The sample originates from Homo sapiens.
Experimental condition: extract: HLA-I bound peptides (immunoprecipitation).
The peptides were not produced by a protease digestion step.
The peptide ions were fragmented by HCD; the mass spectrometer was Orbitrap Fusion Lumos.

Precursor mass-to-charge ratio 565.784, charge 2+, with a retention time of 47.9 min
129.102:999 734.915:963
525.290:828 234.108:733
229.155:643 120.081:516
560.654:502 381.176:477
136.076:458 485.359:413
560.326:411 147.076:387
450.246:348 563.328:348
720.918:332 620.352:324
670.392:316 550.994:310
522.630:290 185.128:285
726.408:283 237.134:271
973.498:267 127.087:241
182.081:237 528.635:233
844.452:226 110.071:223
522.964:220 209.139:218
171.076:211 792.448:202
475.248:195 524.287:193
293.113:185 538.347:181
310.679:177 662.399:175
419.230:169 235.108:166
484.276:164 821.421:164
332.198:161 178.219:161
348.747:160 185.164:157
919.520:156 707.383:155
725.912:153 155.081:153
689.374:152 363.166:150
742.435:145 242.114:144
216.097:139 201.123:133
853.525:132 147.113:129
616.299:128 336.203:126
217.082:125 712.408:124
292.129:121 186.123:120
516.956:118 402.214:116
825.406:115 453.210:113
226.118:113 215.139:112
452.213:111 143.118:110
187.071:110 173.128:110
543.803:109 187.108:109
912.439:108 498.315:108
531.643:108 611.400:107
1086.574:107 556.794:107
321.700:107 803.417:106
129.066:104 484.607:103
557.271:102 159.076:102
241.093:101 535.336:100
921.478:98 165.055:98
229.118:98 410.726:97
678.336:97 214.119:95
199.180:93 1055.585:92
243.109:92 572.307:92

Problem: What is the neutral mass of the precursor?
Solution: Take the m/z, subtract 1.00728, multiply what remains by 2, and you get 1129.553 Da.

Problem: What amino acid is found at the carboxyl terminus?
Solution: Y (tyrosine).

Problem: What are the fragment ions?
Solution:
182.081 y1 +Y
237.134 b2 +HV
336.203 b3 +V
450.246 b4 +N
563.328 b5 +L
620.352 b6 +G
310.679 b6²⁺
707.383 b7 +S
821.421 b8 +N
475.248 b9²⁺ +Q
292.129 y2-H2O
293.113 y2-NH3
689.374 b7-H2O
803.417 b8-H2O
402.214 b8-H2O²⁺
209.139 a2
535.336 a5
557.271 precursor-NH3²⁺
110.071 imm(H)
136.076 imm(Y)

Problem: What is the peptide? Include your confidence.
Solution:
1) HVVNLGSNQY - very strong, 99%
Probably mixed in: NVRKILESDRKEPL (3+), giving b2 214.119, y2 229.155, b4 498.315, b5 611.400, y7 844.452, b7 853.525, y8 973.498, b9 1055.585, y9 1086.574